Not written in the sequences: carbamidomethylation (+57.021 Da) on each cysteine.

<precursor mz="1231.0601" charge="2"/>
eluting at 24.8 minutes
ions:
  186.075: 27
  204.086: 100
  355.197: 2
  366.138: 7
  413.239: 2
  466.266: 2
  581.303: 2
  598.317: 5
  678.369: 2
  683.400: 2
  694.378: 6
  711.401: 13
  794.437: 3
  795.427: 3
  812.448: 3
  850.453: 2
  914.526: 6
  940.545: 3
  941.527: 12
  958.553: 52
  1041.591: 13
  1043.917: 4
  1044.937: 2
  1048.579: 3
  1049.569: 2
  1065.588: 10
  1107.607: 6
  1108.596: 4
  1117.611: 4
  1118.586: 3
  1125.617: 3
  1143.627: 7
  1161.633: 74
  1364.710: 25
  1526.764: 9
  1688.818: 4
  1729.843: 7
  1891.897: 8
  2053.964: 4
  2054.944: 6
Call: TPLTAN(+1501.56)ITK via the M+1 peak
Est. probability: 90%
Modified residues: an N-glycan of composition HexNAc5Hex3 on N6 | Molecular formula: C100H170N16O54 | Observed mass: 2460.106 Da (M+1 peak) | Residues whose order the peaks leave open: T1-T4, A5-N6
Fragment matches:
413.239	b4+
598.317	b6+
711.401	b7+
812.448	b8+
466.266	b5-H2O+
581.303	b6-NH3+
694.378	b7-NH3+
794.437	b8-H2O+
795.427	b8-NH3+
186.075	oxonium HexNAc-H2O
204.086	oxonium HexNAc
366.138	oxonium HexHexNAc
958.553	Y0+
1161.633	Y1+
1364.710	Y2+
1526.764	Y3+
1688.818	Y4+

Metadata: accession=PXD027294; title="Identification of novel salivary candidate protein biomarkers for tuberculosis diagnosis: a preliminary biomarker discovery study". The sample comes from Homo sapiens. Salivary proteins methanol/chloroform precipitated, FASP trypsin digestion, C18 desalting; nanoLC C18 (60 min 6-40% acetonitrile gradient) on Q Exactive Orbitrap, top-10 data-dependent acquisition, positive mode. Sample details: material: saliva. Enzyme: trypsin. The spectra come from Q Exactive, and fragmentation was by HCD.